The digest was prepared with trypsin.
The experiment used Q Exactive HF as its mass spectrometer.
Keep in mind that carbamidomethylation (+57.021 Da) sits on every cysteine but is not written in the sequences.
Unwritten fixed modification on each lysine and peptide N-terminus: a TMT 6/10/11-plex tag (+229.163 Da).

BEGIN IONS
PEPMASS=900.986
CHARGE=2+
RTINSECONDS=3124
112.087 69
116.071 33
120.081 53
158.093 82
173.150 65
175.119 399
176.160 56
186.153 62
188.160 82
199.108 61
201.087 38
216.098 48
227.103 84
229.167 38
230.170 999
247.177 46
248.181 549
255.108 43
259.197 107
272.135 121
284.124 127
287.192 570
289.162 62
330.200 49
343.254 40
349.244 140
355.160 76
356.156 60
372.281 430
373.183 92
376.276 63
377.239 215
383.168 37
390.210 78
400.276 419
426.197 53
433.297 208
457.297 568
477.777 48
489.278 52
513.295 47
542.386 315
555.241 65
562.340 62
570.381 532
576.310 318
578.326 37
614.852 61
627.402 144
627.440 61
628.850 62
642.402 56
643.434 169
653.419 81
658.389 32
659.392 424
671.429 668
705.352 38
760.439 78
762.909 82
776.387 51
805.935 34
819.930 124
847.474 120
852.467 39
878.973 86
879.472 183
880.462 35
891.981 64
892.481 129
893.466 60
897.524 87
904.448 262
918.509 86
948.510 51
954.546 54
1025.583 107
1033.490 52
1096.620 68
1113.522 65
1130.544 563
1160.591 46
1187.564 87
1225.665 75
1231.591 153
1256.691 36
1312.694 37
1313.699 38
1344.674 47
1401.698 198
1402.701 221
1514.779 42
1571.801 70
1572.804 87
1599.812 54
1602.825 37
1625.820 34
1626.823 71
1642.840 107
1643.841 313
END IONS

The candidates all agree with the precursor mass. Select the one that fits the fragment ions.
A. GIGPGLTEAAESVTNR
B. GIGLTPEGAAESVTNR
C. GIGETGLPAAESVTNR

Best fit: B
Ion types: b and y; matched: 19 for A, 25 for B and 19 for C.

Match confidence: 99%
Annotation: 112.087 (imm(R-NH3)), 158.093 (y1-NH3), 175.119 (y1), 199.108 (internal TP), 201.087 (internal AE), 216.098 (internal TN), 227.103 (internal PE), 230.170 (cleaved tag), 259.197 (a1), 272.135 (y2-NH3), 284.124 (internal PEG), 287.192 (b1), 289.162 (y2), 355.160 (internal PEGA), 372.281 (a2), 373.183 (y3-NH3), 390.210 (y3), 400.276 (b2), 426.197 (internal PEGAA), 457.297 (b3), 489.278 (y4), 542.386 (a4), 555.241 (internal PEGAAE), 570.381 (b4), 576.310 (y5), 643.434 (a5), 653.419 (b5-H2O), 671.429 (b5), 705.352 (y6), 776.387 (y7), 891.981 (precursor-H2O++), 892.481 (precursor-NH3++), 897.524 (b7), 904.448 (y9), 954.546 (b8), 1025.583 (b9), 1033.490 (y10), 1096.620 (b10), 1113.522 (y11-NH3), 1130.544 (y11), 1225.665 (b11), 1231.591 (y12), 1312.694 (b12), 1313.699 (b12 isotope), 1344.674 (y13), 1401.698 (y14), 1402.701 (y14 isotope), 1514.779 (y15)